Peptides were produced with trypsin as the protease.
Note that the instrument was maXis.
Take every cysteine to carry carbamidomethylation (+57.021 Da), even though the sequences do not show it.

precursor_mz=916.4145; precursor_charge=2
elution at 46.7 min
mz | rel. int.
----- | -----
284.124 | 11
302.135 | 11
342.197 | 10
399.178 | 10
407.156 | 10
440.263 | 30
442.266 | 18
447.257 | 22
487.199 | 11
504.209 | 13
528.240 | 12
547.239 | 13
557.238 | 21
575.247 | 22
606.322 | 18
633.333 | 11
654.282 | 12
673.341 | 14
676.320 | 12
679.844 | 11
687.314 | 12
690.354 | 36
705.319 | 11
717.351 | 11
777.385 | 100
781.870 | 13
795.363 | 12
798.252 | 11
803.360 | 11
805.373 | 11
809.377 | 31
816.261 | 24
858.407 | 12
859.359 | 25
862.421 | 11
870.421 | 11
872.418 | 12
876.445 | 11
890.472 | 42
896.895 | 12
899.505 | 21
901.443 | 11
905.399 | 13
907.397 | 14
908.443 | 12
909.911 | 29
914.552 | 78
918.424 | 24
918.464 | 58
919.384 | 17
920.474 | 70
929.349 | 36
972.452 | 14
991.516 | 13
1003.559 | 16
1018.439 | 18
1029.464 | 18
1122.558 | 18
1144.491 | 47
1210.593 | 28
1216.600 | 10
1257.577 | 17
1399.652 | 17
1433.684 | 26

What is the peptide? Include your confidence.
ETAMAAIDGLN[Deamidated]GTYTM[Oxidation]R (very likely, 95%)

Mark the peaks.
y10 (1144.49) | y7 (859.36) | b6 (575.25) | b6-H2O (557.24) | y9 (1029.46) | y11 (1257.58) | y13 (1399.65) | y8 (972.45) | b5 (504.21) | y5 (687.31) | y8-CH4SO (908.44) | y7-CH4SO (795.36) | b8 (803.36) | b3-H2O (284.12) | b3 (302.14)

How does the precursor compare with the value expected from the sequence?
Referenced to the computed m/z of 916.4137, the error is +0.9 ppm.